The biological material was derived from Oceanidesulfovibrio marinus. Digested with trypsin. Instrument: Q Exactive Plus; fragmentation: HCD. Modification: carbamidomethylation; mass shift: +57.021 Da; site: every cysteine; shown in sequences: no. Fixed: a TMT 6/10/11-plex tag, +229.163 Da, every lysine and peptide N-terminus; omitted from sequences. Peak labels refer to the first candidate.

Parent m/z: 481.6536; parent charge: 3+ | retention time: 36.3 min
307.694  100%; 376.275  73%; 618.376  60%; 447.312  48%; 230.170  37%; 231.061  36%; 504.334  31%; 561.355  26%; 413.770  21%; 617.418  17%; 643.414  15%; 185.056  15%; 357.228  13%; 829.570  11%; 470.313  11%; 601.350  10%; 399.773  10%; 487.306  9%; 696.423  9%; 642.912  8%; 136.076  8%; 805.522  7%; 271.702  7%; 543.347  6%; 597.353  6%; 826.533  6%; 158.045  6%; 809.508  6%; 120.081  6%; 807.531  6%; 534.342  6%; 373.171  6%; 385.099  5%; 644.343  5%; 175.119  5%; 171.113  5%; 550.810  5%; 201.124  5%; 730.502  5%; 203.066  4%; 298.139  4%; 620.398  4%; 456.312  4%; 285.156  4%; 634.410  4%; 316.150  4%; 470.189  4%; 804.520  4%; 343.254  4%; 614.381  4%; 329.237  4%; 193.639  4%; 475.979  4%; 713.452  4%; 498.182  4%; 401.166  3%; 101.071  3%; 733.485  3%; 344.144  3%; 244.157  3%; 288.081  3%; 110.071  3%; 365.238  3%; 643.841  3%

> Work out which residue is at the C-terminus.
That is lysine (K).

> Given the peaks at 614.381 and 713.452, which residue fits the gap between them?
The distance between the peaks is 99.071, which fits the residue mass of valine (V), 99.068.

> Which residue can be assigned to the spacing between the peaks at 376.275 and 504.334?
They sit 128.059 apart, and that matches glutamine (Q) (residue mass 128.059).

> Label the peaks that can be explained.
376.275 = y1 | 504.334 = y2 | 617.418 = y3 | 730.502 = y4 | 829.570 = y5 | 193.639 = b1^2 | 614.381 = b3 | 307.694 = b3^2 | 713.452 = b4 | 357.228 = b4^2 | 826.533 = b5 | 413.770 = b5^2 | 470.313 = b6^2 | 534.342 = b7^2 | 487.306 = y2-NH3 | 244.157 = y2-NH3^2 | 597.353 = b3-NH3 | 696.423 = b4-NH3 | 809.508 = b5-NH3 | 475.979 = precursor-NH3^3 | 101.071 = imm. Q | 230.170 = intact tag

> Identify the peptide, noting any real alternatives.
RIDVLLQK (0.99)

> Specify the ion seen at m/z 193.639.
The peak at m/z 193.639 comes from b1^2, that is, the first residue (R), charge 2+.

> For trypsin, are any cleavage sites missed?
The missed-cleavage count is 1, with no cut after R1.

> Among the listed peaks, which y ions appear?
y1, y2, y3, y4 and y5.